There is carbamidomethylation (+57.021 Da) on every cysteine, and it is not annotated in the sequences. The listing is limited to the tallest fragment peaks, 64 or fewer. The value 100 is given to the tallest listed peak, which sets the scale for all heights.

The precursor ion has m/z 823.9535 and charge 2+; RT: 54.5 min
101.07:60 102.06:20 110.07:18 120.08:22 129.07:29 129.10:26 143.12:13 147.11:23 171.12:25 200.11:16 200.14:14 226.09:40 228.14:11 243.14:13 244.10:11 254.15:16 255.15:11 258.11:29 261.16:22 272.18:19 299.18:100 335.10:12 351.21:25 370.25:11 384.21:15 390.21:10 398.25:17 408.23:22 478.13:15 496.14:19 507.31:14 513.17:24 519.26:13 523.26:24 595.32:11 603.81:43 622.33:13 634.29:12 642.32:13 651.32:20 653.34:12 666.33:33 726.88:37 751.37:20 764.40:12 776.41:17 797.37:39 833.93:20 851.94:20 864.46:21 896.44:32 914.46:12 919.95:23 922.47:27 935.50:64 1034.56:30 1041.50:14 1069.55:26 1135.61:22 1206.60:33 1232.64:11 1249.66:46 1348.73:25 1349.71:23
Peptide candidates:
* VAQVNTVAIEDVFNK, 0.99
Matched intensity: 42%; Bonds covered: 12 of 14; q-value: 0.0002; Protein: Probable manganese-dependent inorganic pyrophosphatase (ppaC, A0AAW9JYZ6); Position in protein: 216-230; Organism: Carnobacterium maltaromaticum
Assignments: 147.11 y1; 261.16 y2; 408.23 y3; 622.33 y5; 751.37 y6; 864.46 y7; 935.50 y8; 1034.56 y9; 1135.61 y10; 1249.66 y11; 1348.73 y12; 171.12 b2; 299.18 b3; 398.25 b4; 129.10 y1-H2O; 1232.64 y11-NH3; 595.32 b6-H2O; 143.12 a2; 370.25 a4; 101.07 imm Q; 102.06 imm E; 120.08 imm F

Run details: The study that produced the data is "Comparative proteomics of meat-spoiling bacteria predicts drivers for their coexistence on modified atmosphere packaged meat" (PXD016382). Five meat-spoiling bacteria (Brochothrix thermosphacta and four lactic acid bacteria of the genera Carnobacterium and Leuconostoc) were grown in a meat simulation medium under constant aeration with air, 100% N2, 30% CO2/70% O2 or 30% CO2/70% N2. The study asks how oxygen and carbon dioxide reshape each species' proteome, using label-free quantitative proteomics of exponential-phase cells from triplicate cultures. Experimental condition: material: bacterial cells; medium: meat simulation medium; time: exponential growth phase. Protein cleavage by trypsin. Fragmentation: HCD; instrument: Q Exactive HF-X.